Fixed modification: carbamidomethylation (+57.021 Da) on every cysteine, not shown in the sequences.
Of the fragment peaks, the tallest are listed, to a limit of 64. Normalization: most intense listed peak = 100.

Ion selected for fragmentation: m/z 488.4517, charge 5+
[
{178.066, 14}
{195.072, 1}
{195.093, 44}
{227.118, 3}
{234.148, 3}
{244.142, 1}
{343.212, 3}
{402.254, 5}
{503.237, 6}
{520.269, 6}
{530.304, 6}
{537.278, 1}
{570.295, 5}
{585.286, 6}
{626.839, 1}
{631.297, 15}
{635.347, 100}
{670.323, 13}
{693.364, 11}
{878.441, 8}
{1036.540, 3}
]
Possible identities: {"SRVCQVTGKGPVTGNNISHANNK": "90%"}
Theoretical neutral mass: 2437.2244 Da; Source protein: Large ribosomal subunit protein bL28 (rpmB, Q88C99); Protein's organism: Pseudomonas putida; Order taken from the database: S1-R2, T7-G10, P11-V12, T13-I17, S18-K23
Peaks accounted for:
244.142: b2
343.212: b3
503.237: b4
537.278: b10++
570.295: y17+++
585.286: y11++
631.297: b5
635.347: b12++
670.323: y6

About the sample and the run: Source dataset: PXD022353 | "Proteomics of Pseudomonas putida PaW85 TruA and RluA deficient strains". Species sampled: Pseudomonas putida KT2440. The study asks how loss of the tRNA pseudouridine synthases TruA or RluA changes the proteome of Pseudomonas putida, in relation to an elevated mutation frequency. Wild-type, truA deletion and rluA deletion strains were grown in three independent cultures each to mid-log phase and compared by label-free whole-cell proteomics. Sample conditions: strain: PaW85 (KT2440 isogenic); material: whole cells; genotype: rluA deletion; medium: M9 glucose + casamino acids; time: mid-log phase. Proteolytic enzyme: trypsin. Recorded on LTQ Orbitrap XL.